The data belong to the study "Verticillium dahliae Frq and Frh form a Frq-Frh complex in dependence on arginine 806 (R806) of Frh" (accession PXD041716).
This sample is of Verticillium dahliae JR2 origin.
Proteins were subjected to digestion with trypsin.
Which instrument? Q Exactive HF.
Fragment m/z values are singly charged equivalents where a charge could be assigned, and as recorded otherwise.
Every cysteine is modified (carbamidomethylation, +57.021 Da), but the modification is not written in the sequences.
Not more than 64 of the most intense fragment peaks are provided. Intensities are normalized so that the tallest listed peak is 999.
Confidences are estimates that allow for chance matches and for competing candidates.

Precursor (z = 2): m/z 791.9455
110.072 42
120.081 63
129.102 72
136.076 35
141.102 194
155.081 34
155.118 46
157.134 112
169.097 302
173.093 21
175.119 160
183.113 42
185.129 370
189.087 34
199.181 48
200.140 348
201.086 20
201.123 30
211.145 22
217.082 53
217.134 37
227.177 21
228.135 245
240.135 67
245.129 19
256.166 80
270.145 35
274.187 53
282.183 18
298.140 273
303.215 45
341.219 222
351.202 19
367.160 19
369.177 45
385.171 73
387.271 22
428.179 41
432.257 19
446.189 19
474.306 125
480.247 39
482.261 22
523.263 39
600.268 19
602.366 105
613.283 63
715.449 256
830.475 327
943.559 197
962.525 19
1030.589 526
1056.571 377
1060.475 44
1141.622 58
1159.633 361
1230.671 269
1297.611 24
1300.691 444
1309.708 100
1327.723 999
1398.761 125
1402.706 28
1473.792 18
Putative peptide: LAAPAESLDLQSLVR (confidence 0.99)
Modified residues: none
Elemental formula: C69H119N19O23
Theoretical neutral mass: 1581.8726 Da
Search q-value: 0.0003
Peptide ends: one end was not made by the enzyme
Order taken from the database: L1-A2
Assigned peaks:
y12 1327.723
y9 1030.589
b2 185.129
y10 1159.633
y7 830.475
AP internal 169.097
PAE internal 298.140
y11 1230.671
y6 715.449
y8 943.559
AP-CO internal 141.102
y1 175.119
y13 1398.761
y4 474.306
a2 157.134
y5 602.366
b13 1309.708
b3 256.166
PAES internal 385.171
AAP internal 240.135
PAESLD internal 613.283
y10-H2O 1141.622
ES internal 217.082
y2 274.187
APAE internal 369.177
SL-H2O internal 183.113
ES-CO internal 189.087
SL internal 201.123
y3 387.271
AE-CO internal 173.093
AE internal 201.086